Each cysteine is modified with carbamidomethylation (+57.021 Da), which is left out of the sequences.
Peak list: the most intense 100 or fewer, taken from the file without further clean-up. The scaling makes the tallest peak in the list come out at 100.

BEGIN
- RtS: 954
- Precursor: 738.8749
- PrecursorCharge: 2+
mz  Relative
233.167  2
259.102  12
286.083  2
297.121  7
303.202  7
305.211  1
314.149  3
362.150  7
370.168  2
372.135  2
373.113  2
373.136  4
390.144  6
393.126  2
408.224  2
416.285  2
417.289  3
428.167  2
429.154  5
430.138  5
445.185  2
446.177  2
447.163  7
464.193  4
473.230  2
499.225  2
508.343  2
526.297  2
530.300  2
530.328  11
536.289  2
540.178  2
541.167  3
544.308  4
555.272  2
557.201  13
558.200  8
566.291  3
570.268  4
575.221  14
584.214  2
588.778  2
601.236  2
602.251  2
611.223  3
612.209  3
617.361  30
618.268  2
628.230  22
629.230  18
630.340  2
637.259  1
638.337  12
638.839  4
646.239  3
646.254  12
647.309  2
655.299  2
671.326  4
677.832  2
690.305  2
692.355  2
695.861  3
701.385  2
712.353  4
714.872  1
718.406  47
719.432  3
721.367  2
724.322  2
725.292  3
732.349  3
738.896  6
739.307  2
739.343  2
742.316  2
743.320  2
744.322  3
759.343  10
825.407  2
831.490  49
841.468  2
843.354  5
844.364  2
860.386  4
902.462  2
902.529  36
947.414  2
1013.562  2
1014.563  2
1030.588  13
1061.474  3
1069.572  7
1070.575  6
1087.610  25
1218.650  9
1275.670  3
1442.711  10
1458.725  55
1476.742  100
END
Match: SNGMGQALTSNLGVK, probability 0.99
Error: -3.4 ppm; Bonds covered: 11 of 14; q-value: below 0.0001; Source protein: Catalase (Amuc_2070, B2UPA8); Precursor neutral mass: 1475.735 Da
Explained peaks:
mz,ion
303.202,y3+
416.285,y4+
530.328,y5+
617.361,y6+
718.406,y7+
831.490,y8+
902.529,y9+
1030.588,y10+
1087.610,y11+
544.308,y11++
1218.650,y12+
1275.670,y13+
638.337,y13++
259.102,b3+
390.144,b4+
447.163,b5+
575.221,b6+
646.254,b7+
759.343,b8+
860.386,b9+
947.414,b10+
1061.474,b11+
701.385,y7-NH3+
1013.562,y10-NH3+
372.135,b4-H2O+
373.113,b4-NH3+
429.154,b5-H2O+
430.138,b5-NH3+
742.316,b8-NH3+
843.354,b9-NH3+
362.150,a4+
618.268,a7+
1476.742,prec+
638.839,y13++ M+1
743.320,b8-NH3+ M+1
844.364,b9-NH3+ M+1
1014.563,y10-NH3+ M+1

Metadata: This sample is of Akkermansia muciniphila ATCC BAA-835 origin. Conditions of this sample: strain: ATCC BAA-835; treatment: monoculture; medium: BHI base medium; material: cell pellet; time: 24 h. Enzyme: trypsin. Measurements were performed with timsTOF Pro as the instrument.